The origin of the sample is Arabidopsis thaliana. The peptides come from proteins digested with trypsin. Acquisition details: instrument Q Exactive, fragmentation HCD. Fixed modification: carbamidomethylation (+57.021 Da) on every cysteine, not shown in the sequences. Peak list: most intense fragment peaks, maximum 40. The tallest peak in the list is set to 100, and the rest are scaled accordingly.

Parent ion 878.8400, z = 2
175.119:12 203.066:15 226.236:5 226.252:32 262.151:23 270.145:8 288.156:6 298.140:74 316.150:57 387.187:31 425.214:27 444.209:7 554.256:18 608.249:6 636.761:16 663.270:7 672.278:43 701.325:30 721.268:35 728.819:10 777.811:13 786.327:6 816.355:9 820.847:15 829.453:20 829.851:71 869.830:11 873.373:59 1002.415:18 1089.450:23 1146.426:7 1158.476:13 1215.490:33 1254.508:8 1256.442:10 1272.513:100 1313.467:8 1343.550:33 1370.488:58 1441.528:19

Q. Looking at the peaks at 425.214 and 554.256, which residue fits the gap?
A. Measured gap 129.042 versus residue mass 129.043: a match to glutamate (E).

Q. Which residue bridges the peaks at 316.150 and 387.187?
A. The interval measures 71.037 and matches alanine (A), residue mass 71.037.

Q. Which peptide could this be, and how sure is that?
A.
1) DSLAGGS(+79.97)SEGDFEYSR, probability 98%

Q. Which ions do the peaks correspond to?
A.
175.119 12 y1
203.066 15 b2
226.236 5 n/a
226.252 32 n/a
262.151 23 y2
270.145 8 n/a
288.156 6 a3
298.140 74 b3-H2O
316.150 57 b3
387.187 31 b4
425.214 27 y3
444.209 7 b5
554.256 18 y4
608.249 6 y11-H3PO4++
636.761 16 y12-H3PO4++
663.270 7 n/a
672.278 43 y13-H3PO4++
701.325 30 y5
721.268 35 y13++
728.819 10 y14-H3PO4++
777.811 13 y14++
786.327 6 b9-H3PO4
816.355 9 y6
820.847 15 n/a
829.453 20 n/a
829.851 71 parent-H3PO4++
869.830 11 parent-H2O++
873.373 59 y7
1002.415 18 y8
1089.450 23 y9
1146.426 7 n/a
1158.476 13 y10-H3PO4
1215.490 33 y11-H3PO4
1254.508 8 n/a
1256.442 10 y10
1272.513 100 y12-H3PO4
1313.467 8 y11
1343.550 33 y13-H3PO4
1370.488 58 y12
1441.528 19 y13

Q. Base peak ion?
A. m/z 1272.513 is assigned as y12-H3PO4, that is, the last 12 residues (GGSSEGDFEYSR), charge 1+ after loss of phosphoric acid.

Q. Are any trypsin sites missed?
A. Missed cleavages: none.

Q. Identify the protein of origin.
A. Protein kinase domain-containing protein (AN1_LOCUS6378, A0A654EQ67), residues 615 to 630 (shared; other genes: 10).